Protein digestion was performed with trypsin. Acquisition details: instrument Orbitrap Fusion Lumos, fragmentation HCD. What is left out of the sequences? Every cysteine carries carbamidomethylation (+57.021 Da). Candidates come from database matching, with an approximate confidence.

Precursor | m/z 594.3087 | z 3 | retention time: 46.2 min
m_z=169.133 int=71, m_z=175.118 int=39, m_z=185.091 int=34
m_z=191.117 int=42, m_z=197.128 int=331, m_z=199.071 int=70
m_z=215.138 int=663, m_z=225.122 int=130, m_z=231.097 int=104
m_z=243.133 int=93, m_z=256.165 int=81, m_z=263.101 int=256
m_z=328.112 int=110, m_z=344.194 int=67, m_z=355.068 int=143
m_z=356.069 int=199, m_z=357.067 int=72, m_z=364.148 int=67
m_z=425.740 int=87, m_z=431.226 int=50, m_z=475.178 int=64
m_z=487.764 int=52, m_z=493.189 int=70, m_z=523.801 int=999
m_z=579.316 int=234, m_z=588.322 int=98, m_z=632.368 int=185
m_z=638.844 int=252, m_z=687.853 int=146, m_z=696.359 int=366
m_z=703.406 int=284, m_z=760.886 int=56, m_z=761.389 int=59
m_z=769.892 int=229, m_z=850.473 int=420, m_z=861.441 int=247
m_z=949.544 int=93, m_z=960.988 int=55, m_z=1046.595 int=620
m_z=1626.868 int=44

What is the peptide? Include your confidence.
ELFDTEPVFAETVRK, secure

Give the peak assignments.
- internal-PV-CO, 169.13
- internal-PV, 197.13
- a2, 215.14
- b2-H2O, 225.12
- internal-TE, 231.10
- b2, 243.13
- internal-FD, 263.10
- internal-PVF, 344.19
- internal-FDT, 364.15
- y7²⁺, 425.74
- internal-FDTE, 493.19
- y9²⁺, 523.80
- y10-H2O²⁺, 579.32
- y10²⁺, 588.32
- y5, 632.37
- y11²⁺, 638.84
- y12²⁺, 696.36
- y6, 703.41
- y13-H2O²⁺, 760.89
- y13-H2O²⁺ isotope, 761.39
- y13²⁺, 769.89
- y7, 850.47
- y8, 949.54
- y9, 1046.60

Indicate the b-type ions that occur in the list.
b2.

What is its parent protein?
Polyketide synthase (pks, Q3L885), residues 560 to 574.

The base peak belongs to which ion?
That peak, m/z 523.801, is y9²⁺: the last 9 residues (PVFAETVRK), charge 2+.